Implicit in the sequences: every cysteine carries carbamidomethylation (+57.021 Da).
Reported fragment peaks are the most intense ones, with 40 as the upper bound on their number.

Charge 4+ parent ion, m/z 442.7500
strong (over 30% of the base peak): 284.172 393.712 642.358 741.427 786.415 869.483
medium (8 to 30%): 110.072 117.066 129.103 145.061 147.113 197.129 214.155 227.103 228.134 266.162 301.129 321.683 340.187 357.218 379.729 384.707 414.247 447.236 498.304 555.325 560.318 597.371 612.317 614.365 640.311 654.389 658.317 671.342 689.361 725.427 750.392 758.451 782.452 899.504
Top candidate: REKVEVQLPELYHK
Match confidence: almost certain, 99%
PTMs: none | Calculated mass: 1766.9679 Da | Precursor mass error: +1.7 ppm | Share of listed intensity explained: 73% | Bonds covered: 10 of 13 | Protein's organism: Homo sapiens | Observed mass: 1766.971 Da | Order not shown by the fragments: R1-K3, V4-E5
Peak annotations:
110.07 → Imm-H
129.10 → y1-H2O
147.11 → y1
227.10 → int PE
228.13 → int VQ
266.16 → y2-H2O
284.17 → y2
301.13 → int YH
321.68 → b5^2
340.19 → int LPE
384.71 → y6-H2O^2
393.71 → y6^2
414.25 → b3
447.24 → y3
560.32 → y4
614.37 → a5
640.31 → int PELYH
642.36 → b5
689.36 → y5
741.43 → b6
786.42 → y6
869.48 → b7
899.50 → y7

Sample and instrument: The sample was obtained from Homo sapiens. Ions fragmented via HCD.